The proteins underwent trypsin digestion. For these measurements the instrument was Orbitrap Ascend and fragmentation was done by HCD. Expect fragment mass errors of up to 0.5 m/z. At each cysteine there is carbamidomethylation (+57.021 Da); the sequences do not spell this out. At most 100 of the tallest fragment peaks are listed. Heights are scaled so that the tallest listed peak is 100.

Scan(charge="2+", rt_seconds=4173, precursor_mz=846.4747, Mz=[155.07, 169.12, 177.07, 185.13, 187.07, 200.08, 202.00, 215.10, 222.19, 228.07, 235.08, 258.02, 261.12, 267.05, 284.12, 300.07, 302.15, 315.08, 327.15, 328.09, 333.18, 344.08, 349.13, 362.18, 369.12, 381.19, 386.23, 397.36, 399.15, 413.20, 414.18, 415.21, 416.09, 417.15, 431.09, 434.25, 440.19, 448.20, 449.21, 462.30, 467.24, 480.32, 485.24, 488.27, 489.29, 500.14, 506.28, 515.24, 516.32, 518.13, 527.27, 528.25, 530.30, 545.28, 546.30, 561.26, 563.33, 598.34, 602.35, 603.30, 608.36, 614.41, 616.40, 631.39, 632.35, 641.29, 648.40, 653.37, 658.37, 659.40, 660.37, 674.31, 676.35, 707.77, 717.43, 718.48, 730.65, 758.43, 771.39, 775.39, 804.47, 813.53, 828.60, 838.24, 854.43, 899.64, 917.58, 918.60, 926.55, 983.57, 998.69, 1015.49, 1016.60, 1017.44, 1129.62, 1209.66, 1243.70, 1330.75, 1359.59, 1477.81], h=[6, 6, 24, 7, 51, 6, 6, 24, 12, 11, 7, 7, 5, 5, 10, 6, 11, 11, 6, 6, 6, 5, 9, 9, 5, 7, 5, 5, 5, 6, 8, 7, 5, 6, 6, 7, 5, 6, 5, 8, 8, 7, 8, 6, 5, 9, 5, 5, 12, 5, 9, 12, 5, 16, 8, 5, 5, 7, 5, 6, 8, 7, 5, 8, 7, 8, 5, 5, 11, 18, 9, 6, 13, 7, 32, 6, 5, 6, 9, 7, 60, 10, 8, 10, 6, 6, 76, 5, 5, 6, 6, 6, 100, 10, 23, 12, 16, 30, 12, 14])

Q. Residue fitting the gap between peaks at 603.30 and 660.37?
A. A difference of 57.07 is observed; it matches glycine (G), residue mass 57.02.

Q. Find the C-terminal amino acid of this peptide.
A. That is lysine (K).

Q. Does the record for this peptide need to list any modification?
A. Yes. To be listed: a heavy SILAC label on K16.

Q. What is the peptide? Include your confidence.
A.
  TLFSNIVLSGGSTLFK(+8) (0.99)

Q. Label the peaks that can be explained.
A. 1016.60 y10 | 917.58 y9 | 804.47 y8 | 187.07 a2 | 717.43 y7 | 1330.75 y13 | 215.10 b2 | 1129.62 y11 | 659.40 b6-NH3 | 545.28 b5-H2O | 1243.70 y12 | 1477.81 y14 | 676.35 b6 | 516.32 y4 | 302.15 y2 | 658.37 b6-H2O | 284.12 y2-H2O | 1017.44 y10 M+1 | 838.24 prec-NH3++ | 660.37 y6 | 362.18 b3 | 775.39 b7 | 1015.49 b10-NH3 | 155.07 y1 | 718.48 y7 M+1 | 758.43 b7-NH3 | 603.30 y5 | 648.40 a6 | 918.60 y9 M+1 | 449.21 b4 | 563.33 b5

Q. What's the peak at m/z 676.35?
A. At m/z 676.35 the ion is b6, which denotes the first 6 residues (TLFSNI), charge 1+.

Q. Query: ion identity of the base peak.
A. The identity of the m/z 1016.60 peak is y10: the last 10 residues (VLSGGSTLFK), charge 1+.

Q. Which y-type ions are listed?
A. y1, y2, y4, y5, y6, y7, y8, y9, y10, y11, y12, y13 and y14.